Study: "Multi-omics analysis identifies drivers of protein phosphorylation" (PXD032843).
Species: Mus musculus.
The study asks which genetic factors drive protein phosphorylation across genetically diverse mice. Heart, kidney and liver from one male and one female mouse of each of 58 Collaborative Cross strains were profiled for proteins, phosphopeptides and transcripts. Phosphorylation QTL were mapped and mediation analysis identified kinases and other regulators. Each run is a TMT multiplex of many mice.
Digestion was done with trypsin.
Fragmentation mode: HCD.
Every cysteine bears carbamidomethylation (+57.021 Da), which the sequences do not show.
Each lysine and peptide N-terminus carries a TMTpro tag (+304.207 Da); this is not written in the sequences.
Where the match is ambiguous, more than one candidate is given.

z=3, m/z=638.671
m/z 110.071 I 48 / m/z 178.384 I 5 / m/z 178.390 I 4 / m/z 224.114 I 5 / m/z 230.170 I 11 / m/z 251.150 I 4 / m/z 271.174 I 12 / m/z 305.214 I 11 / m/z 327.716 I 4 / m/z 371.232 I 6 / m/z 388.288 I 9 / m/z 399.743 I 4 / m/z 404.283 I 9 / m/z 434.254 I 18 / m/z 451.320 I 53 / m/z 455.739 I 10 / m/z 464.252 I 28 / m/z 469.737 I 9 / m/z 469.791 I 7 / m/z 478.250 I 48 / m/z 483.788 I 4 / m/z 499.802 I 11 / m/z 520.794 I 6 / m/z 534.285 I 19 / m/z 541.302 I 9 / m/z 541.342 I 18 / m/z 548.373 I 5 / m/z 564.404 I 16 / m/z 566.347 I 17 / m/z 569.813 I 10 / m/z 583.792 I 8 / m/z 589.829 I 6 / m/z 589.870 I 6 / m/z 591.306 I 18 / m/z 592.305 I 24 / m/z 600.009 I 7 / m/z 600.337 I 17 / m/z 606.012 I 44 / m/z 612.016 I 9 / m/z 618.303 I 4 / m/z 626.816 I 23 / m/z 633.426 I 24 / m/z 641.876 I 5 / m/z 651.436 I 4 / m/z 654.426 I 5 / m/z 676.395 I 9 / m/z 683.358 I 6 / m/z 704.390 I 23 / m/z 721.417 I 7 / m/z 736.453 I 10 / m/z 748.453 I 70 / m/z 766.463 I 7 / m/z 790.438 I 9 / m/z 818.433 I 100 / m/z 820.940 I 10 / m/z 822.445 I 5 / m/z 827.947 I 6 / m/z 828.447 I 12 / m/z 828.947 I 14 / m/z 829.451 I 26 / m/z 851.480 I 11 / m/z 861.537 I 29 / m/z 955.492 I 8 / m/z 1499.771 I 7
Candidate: NDGLNHLDS(ph)LK
How sure: secure
Mods: phosphorylation on S9
Cleavages seen: 8 of 10
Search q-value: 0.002
Peptide ends: one end was not made by the enzyme
Order not shown by the fragments: N1-D2, L7-D8
Interpreted peaks: y1 at 451.320, y2 at 564.404, b2 at 534.285, b3 at 591.306, b4 at 704.390, b5 at 818.433, b6 at 955.492, b6^2 at 478.250, b8^2 at 592.305, y3-H3PO4 at 633.426, y4-H3PO4 at 748.453, y5-H3PO4 at 861.537, y6-H3PO4^2 at 499.802, y9-H3PO4^2 at 641.876, b6-NH3^2 at 469.737, b8-NH3^2 at 583.792, b9-H3PO4^2 at 626.816, b10-H3PO4^2 at 683.358, a4 at 676.395, a5 at 790.438, precursor-H3PO4^3 at 606.012, HL internal at 251.150, imm(H) at 110.071, intact tag at 305.214